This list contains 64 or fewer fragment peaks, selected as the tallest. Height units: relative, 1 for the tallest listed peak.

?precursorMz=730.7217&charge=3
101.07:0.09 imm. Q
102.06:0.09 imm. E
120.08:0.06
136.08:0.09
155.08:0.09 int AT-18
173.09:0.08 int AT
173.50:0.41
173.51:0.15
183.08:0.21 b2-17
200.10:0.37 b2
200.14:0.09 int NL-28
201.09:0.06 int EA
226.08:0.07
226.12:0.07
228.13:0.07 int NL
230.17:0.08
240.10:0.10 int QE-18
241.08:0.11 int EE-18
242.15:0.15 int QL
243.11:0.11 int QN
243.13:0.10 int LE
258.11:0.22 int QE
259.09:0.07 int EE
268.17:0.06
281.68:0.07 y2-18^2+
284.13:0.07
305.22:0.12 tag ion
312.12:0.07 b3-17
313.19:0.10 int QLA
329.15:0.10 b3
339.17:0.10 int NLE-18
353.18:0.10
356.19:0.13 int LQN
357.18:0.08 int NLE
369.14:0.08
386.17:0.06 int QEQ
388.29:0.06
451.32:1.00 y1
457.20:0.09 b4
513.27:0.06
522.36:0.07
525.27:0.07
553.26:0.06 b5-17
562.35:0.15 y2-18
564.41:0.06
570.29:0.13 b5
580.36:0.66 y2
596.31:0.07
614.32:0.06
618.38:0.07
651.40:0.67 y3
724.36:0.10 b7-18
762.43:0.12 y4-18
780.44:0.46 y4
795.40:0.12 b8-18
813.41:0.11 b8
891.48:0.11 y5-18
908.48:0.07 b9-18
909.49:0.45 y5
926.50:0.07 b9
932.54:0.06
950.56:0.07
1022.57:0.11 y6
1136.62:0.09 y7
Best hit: AQEQLATALQNLEEAEK[TMTpro] (very high, 99%)
PTMs: a TMTpro tag on K17
Elemental formula: C87[13C]7H157N23[15N]2O34
Calculated monoisotopic mass: 2189.1500 Da
Precursor mass error: -3.1 ppm
Explained intensity: 80%
Cleavages seen: 13 of 16
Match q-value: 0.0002
Source protein: Tropomyosin alpha-4 chain (Tpm4, Q6IRU2)
Protein positions: 66-82
Neutral mass: 2189.143 Da
Order taken from the database: A1-Q2, A6-A8

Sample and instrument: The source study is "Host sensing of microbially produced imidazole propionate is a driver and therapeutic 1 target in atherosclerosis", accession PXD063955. Biological source: Mus musculus. Proteolytic enzyme: trypsin. Acquisition details: instrument Orbitrap Fusion, fragmentation HCD.